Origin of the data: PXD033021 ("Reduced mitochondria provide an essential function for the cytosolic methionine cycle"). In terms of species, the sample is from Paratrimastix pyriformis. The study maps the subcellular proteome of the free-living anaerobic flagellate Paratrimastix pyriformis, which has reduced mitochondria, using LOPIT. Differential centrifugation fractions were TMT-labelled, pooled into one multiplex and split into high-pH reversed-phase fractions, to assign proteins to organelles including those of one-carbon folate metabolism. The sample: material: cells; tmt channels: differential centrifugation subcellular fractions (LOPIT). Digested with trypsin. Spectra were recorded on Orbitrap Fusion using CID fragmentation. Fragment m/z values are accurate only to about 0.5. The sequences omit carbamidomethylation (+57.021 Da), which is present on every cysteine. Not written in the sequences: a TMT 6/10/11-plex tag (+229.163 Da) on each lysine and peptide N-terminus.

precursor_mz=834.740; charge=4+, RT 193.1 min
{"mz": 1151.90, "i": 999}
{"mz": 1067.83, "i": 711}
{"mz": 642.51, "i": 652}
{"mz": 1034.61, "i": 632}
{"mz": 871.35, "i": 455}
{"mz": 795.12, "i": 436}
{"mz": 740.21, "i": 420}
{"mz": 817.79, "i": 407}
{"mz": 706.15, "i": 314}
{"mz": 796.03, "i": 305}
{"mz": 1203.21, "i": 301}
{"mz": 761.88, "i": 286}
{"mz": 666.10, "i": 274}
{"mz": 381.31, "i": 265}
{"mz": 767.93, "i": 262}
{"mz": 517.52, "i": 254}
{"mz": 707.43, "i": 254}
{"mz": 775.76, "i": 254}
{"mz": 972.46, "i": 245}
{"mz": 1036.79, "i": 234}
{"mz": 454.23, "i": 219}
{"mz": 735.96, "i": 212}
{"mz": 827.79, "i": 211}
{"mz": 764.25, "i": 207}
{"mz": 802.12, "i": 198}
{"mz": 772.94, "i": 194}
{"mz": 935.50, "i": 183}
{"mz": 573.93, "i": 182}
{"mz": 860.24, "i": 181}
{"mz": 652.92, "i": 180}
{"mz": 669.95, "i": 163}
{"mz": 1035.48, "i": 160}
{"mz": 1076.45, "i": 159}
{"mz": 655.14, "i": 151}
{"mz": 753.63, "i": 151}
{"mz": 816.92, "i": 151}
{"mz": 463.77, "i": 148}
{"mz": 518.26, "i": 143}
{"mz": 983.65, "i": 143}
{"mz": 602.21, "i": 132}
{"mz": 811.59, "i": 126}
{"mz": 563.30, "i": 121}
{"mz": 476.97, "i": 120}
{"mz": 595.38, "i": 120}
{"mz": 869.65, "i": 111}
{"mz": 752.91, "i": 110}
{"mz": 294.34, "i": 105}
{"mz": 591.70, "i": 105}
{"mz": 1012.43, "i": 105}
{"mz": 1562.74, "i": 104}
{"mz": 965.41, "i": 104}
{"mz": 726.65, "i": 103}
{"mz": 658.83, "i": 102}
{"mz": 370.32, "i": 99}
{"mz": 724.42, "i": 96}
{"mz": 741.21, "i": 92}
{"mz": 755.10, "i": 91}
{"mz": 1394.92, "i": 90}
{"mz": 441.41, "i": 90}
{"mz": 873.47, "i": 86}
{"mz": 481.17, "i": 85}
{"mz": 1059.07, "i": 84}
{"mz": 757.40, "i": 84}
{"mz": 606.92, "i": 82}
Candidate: LSVIPPVVPAPPAEPLPLYLATMPLQLNR
Confidence: probable
Competing matches: none close
Modified residues: only the fixed ones
Chemical formula: C155[13C]4H260N35[15N]O39S
Share of listed intensity explained: 34%
Bonds covered: 7 of 28
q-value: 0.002
Observed mass: 3334.931 Da
Fragment ions:
1151.90	y21^2
1067.83	y19^2
642.51	b4
1034.61	b8
871.35	y7
740.21	y6
972.46	y8
935.50	b7
1035.48	b8+i
741.21	y6+i
1394.92	b25-H2O^2